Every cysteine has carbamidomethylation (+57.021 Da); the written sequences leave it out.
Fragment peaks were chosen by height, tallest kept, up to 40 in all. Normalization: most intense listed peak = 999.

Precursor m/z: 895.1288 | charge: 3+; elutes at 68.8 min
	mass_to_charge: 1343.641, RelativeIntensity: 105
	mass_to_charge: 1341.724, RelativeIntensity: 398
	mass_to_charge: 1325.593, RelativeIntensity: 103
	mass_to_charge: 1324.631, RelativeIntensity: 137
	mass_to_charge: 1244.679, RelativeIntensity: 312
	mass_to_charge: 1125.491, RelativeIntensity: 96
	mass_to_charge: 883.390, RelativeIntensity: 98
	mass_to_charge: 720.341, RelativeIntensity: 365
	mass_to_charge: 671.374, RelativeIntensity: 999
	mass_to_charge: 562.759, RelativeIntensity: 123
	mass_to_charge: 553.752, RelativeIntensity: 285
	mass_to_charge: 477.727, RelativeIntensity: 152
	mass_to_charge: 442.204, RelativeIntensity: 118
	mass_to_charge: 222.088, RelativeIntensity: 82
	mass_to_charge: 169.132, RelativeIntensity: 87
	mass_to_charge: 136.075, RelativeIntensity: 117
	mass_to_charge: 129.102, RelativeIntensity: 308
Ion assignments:
y11 1244.679
y12 +P 1341.724
y12++ 671.374
b7 720.341
b8 +Y 883.390
b8++ 442.204
b9++ +A 477.727
y1-H2O 129.102
b11-H2O++ 562.759
b13-H2O 1324.631
imm. Y 136.075
Top hit: THSHSAVYATSLSPPVVEQIITSMK
Posterior probability: 60%
Precursor neutral mass: 2682.365 Da

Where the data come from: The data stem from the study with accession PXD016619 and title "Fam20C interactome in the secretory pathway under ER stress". The material is from Homo sapiens. Enzyme used for proteolysis: trypsin. How were the spectra acquired? On Q Exactive, using HCD.